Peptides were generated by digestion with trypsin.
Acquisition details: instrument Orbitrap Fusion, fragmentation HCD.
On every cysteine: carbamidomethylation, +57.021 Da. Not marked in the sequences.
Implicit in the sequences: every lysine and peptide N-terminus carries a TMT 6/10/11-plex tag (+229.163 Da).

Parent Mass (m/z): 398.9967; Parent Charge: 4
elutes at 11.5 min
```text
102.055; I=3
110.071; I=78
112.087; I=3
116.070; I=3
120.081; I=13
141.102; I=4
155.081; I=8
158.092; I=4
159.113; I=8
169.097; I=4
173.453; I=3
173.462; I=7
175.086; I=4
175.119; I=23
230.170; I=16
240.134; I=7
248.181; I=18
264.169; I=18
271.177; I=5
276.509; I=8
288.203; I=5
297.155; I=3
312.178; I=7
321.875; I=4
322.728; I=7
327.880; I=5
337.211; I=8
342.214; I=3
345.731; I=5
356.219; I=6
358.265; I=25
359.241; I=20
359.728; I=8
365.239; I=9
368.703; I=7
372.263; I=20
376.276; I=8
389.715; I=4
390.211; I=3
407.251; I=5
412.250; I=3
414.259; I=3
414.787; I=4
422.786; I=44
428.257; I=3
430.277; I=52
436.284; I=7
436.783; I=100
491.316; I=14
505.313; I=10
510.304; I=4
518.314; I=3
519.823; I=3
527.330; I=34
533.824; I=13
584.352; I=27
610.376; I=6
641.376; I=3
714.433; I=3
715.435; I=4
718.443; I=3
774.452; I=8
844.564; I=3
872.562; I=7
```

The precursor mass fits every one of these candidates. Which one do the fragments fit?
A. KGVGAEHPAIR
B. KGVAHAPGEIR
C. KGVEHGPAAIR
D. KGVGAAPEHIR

Choose C, KGVEHGPAAIR. Matched b and y ions stand at 7 for A, 5 for B, 16 for C and 5 for D.

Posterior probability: 99%
Assignments:
* 175.119 = y1
* 288.203 = y2
* 359.241 = y3
* 430.277 = y4
* 527.330 = y5
* 264.169 = y5 2+
* 584.352 = y6
* 322.728 = b2 2+
* 372.263 = b3 2+
* 872.562 = b4
* 436.783 = b4 2+
* 505.313 = b5 2+
* 337.211 = b5 3+
* 533.824 = b6 2+
* 356.219 = b6 3+
* 412.250 = b8 3+
* 158.092 = y1-NH3
* 271.177 = y2-NH3
* 342.214 = y3-NH3
* 510.304 = y5-NH3
* 844.564 = a4
* 141.102 = PA-CO internal
* 155.081 = GP internal
* 169.097 = PA internal
* 240.134 = PAA internal
* 297.155 = GPAA internal
* 102.055 = imm. E
* 110.071 = imm. H
* 112.087 = imm. R-NH3
* 230.170 = whole tag